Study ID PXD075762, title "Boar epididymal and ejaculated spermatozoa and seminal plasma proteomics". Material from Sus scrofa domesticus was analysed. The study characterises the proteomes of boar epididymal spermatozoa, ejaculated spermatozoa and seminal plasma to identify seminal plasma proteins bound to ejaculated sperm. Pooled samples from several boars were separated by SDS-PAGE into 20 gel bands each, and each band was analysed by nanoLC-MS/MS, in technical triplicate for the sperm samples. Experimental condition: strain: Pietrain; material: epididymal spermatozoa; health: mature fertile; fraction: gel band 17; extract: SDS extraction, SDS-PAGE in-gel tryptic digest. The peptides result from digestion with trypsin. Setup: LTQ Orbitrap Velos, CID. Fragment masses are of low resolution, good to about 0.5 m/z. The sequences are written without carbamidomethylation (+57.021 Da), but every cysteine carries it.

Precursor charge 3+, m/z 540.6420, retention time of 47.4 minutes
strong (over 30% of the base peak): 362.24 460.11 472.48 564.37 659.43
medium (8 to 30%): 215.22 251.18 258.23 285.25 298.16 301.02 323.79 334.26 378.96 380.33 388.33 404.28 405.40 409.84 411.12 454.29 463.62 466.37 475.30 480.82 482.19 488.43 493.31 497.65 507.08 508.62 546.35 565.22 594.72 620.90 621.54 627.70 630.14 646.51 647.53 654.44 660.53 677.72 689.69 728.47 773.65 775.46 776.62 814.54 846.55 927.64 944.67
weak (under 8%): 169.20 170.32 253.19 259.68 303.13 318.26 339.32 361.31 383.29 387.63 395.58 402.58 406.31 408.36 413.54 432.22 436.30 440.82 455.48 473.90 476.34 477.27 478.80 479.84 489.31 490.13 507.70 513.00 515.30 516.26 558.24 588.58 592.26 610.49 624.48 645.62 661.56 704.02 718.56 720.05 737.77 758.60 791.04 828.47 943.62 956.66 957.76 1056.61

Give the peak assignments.
472.48 is y8²⁺, 460.11 is y12³⁺, 564.37 is b5 or y10²⁺, 659.43 is b6-H2O, 362.24 is b3-H2O, 775.46 is y6, 620.90 is y11²⁺, 646.51 is y5, 689.69 is y12²⁺, 475.30 is b4-H2O, 546.35 is b5-H2O, 378.96 is b7-H2O²⁺, 846.55 is y7, 323.79 is y5²⁺, 647.53 is y5 isotope, 493.31 is b4, 776.62 is y6 isotope, 215.22 is a2, 258.23 is y2-H2O, 728.47 is b13-H2O²⁺, 380.33 is b3, 943.62 is y8, 339.32 is b6²⁺, 476.34 is b4-H2O isotope, 1056.61 is y9

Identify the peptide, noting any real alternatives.
ELHLAIPAEITREK
Estimated confidence: 99%
Not ruled out: -

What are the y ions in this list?
y5, y6, y7, y8, y9, y11 and y12.

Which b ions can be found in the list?
b3, b4 and b6.